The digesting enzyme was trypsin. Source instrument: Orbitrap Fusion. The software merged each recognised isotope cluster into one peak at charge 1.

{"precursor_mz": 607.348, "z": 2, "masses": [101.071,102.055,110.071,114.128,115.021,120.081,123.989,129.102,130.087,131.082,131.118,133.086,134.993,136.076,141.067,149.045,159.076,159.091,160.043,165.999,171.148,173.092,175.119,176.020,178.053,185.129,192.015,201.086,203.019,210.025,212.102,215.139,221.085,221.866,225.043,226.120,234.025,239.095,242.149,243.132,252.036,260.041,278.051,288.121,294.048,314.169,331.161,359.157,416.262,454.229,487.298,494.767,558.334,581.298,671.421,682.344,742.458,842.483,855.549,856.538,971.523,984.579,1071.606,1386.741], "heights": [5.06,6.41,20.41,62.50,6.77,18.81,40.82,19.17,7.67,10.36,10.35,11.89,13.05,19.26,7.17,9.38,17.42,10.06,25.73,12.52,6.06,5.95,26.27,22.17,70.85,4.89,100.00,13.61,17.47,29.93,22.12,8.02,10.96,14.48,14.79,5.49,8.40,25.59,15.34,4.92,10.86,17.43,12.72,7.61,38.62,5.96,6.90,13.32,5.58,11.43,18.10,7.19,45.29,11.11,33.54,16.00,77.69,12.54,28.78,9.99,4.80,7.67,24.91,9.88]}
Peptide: ASAELALAALQR
Est. probability: 0.99
Bond coverage: 9 of 11 | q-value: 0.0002 | Order not shown by the fragments: A1-S2, L10-Q11
Ion assignments: 175.12 y1 | 416.26 y3 | 487.30 y4 | 558.33 y5 | 671.42 y6 | 742.46 y7 | 855.55 y8 | 984.58 y9 | 159.08 b2 | 359.16 b4 | 141.07 b2-H2O | 212.10 b3-H2O | 454.23 b5-H2O | 131.08 a2 | 331.16 a4 | 288.12 internal SAE | 314.17 internal AEL | 101.07 immonium Q | 102.06 immonium E